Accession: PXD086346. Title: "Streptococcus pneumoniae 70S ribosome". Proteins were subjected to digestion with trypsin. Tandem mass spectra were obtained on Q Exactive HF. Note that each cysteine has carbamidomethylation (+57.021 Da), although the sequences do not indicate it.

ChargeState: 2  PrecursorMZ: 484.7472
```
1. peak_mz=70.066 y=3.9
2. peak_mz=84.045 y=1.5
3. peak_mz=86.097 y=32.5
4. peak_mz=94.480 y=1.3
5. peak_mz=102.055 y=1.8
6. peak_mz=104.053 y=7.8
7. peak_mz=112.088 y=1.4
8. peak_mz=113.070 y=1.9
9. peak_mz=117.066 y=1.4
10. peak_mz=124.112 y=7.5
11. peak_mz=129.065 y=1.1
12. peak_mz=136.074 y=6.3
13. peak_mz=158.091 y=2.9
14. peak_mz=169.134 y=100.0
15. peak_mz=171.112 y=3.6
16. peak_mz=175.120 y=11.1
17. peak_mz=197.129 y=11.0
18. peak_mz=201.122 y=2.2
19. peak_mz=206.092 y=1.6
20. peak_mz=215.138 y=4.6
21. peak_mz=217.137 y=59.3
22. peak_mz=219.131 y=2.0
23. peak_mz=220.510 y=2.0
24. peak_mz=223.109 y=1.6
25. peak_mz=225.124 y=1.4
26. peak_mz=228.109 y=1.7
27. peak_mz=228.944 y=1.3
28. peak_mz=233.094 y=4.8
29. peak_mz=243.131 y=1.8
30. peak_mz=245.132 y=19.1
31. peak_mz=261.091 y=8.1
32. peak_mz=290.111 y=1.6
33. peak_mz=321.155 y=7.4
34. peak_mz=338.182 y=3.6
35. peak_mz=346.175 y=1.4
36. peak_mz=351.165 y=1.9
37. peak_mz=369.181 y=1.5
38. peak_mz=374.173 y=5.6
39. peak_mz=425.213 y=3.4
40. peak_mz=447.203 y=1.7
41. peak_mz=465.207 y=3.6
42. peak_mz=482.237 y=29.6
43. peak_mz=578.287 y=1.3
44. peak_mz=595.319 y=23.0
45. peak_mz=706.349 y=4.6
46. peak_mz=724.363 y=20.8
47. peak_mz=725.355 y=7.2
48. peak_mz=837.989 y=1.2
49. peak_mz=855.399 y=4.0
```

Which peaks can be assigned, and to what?
175.120 → y1 +R
338.182 → y2 +Y
425.213 → y3 +S
482.237 → y4 +G
595.319 → y5 +I
724.363 → y6 +E
855.399 → y7 +M
245.132 → b2 +LM
374.173 → b3 +E
158.091 → y1-NH3
321.155 → y2-NH3
465.207 → y4-NH3
578.287 → y5-NH3
706.349 → y6-H2O
217.137 → a2
346.175 → a3
171.112 → int IG
215.138 → int EI-CO
225.124 → int EI-H2O
233.094 → int ME-CO
243.131 → int EI
261.091 → int ME
84.045 → imm. E-H2O
86.097 → imm. L/I
102.055 → imm. E
104.053 → imm. M
112.088 → imm. R-NH3
136.074 → imm. Y

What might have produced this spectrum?
#1 LMEIGSYR: secure, 99%